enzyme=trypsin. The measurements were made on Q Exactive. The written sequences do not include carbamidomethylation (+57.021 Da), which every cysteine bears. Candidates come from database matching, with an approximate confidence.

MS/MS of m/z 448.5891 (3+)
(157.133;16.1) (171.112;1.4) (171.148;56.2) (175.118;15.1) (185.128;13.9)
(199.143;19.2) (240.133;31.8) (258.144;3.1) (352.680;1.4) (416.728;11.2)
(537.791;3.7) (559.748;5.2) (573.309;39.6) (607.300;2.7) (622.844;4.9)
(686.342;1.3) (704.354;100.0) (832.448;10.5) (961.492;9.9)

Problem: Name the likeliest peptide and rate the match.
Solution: VVALEKPTTTER
Assignment confidence: confident
Runners-up: -

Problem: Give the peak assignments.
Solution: 157.13 is AL-CO internal; 171.11 is VA internal; 171.15 is a2; 175.12 is y1; 185.13 is AL internal; 199.14 is b2; 240.13 is EK-H2O internal; 258.14 is EK internal; 352.68 is y6²⁺; 416.73 is y7²⁺; 537.79 is y9²⁺; 573.31 is y10²⁺; 607.30 is y5; 622.84 is y11²⁺; 686.34 is y6-H2O; 704.35 is y6; 832.45 is y7; 961.49 is y8

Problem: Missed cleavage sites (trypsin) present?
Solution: Zero.

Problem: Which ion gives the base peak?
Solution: m/z 704.354 is labelled y6, which refers to the last 6 residues (PTTTER), charge 1+.

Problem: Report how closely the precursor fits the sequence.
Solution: Taking 448.5892 as the calculated m/z, the error equals -0.1 ppm.